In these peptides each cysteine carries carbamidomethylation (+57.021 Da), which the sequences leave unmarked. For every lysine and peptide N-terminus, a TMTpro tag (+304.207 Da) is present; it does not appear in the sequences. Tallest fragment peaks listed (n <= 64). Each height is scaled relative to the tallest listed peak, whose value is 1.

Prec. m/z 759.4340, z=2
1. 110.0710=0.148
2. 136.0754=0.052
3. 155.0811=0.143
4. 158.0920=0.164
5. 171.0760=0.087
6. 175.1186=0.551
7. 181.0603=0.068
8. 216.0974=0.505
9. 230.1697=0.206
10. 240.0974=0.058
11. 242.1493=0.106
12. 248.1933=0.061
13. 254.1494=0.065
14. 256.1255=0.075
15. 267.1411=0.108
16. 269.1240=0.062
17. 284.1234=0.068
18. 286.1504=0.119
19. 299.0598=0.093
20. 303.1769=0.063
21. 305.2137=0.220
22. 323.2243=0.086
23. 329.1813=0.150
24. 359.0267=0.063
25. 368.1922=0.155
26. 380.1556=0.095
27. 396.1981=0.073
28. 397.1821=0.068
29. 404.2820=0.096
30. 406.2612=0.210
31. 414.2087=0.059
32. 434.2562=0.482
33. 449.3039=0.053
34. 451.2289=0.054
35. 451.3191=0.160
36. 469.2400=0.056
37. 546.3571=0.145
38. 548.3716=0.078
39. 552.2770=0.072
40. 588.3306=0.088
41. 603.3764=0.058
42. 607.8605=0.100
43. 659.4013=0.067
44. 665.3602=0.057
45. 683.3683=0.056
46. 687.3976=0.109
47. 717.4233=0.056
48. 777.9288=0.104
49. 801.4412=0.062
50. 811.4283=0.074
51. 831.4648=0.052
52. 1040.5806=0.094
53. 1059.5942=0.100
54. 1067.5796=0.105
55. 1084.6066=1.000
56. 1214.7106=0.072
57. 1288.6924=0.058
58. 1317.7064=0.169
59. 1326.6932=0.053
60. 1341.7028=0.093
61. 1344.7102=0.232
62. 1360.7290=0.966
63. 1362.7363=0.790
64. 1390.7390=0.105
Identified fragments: 175.1186 [y1], 717.4233 [y6], 831.4648 [y7], 1084.6066 [y10], 434.2562 [b1], 588.3306 [b3], 687.3976 [b4], 801.4412 [b5], 158.0920 [y1-NH3], 1067.5796 [y10-NH3], 406.2612 [a1], 659.4013 [a4], 254.1494 [internal PGV], 368.1922 [internal PGVN], 469.2400 [internal PGVNT], 305.2137 [intact tag]
Proposed peptide: EPGVNTTLQVR, probability 0.95
Precursor mass error: +0.0 ppm; Intensity explained: 35%; Cleavages seen: 5 of 10; Protein match: Calcium uptake protein 2, mitochondrial (Micu2, Q8CD10); Location: 224-234; Organism: Mus musculus

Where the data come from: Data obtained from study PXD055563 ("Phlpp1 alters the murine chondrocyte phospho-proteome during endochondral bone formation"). Biological source: Mus musculus. Cell lysis in SDS/TEAB, S-trap trypsin digestion, TMTpro labelling, basic pH fractionation into 12 concatenated fractions; part analysed as total proteome, rest Fe-NTA phosphopeptide enriched; nanoLC C18 120 min gradient, Orbitrap Eclipse DDA. Experimental condition: material: chondrocytes; extract: total protein (unenriched); fraction: 09. Proteins were digested with trypsin.